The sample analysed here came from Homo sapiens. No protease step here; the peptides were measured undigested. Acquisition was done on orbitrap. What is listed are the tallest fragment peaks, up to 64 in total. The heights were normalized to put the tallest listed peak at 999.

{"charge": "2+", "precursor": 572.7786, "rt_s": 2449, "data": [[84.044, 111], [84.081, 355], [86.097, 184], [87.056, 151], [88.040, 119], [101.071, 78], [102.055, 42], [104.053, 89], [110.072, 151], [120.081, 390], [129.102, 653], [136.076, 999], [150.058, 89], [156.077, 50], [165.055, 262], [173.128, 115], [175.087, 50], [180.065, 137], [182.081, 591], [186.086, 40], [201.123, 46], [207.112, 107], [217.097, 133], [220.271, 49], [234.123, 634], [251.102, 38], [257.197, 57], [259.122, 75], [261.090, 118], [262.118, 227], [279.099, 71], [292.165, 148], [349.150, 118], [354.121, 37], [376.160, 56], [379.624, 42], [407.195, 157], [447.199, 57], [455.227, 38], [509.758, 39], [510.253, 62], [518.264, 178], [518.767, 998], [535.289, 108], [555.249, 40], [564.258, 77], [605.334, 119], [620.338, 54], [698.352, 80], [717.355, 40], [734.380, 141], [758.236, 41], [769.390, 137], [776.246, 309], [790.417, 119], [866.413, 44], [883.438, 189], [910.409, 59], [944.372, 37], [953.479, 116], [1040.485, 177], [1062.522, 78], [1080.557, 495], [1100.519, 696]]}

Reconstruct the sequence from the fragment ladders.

Precursor m/z = 572.7786, charge = 2+, neutral mass = 1143.543 Da.

y series from the C-terminal end, starting value H2O + H+ (19.018):
y1 150.058: +131.040 = M
y2 279.099: +129.041 = E
y3 407.195: +128.096 = K
y4 535.289: +128.094 = K
y5 698.352: +163.063 = Y
y6 769.390: +71.038 = A
y7 883.438: +114.048 = N
Taking the last y ion from MH+ leaves 261.11 = tentatively F + N, order unknown

b ladder from the N-terminus, baseline proton = 1.007:
b2 262.118: +261.111 = tentatively F + N, order unknown
b3 376.160: +114.042 = N
b4 447.199: +71.039 = A

Reading, N- to C-terminus: (261.111 Da)NAYKKEM (unresolved stretches are given as masses).

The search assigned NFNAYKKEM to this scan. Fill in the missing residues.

261.111: NF, 261.111 by calculation
Whole peptide: calculated 1143.538 Da, measured 1143.543.

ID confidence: near certain
Assigned peaks: 150.06: y_1+ +M | 279.10: y_2+ +E | 407.20: y_3+ +K | 535.29: y_4+ +K | 698.35: y_5+ +Y | 769.39: y_6+ +A | 883.44: y_7+ +N | 262.12: b_2+ +NF | 376.16: b_3+ +N | 447.20: b_4+ +A | 261.09: y_2-H2O+ | 518.26: y_4-NH3+ | 866.41: y_7-NH3+ | 87.06: a_1+ | 234.12: a_2+ | 564.26: p-NH3++ | 349.15: int NAY | 84.04: immonium E-H2O | 84.08: immonium K-NH3 | 102.06: immonium E | 104.05: immonium M | 120.08: immonium F | 136.08: immonium Y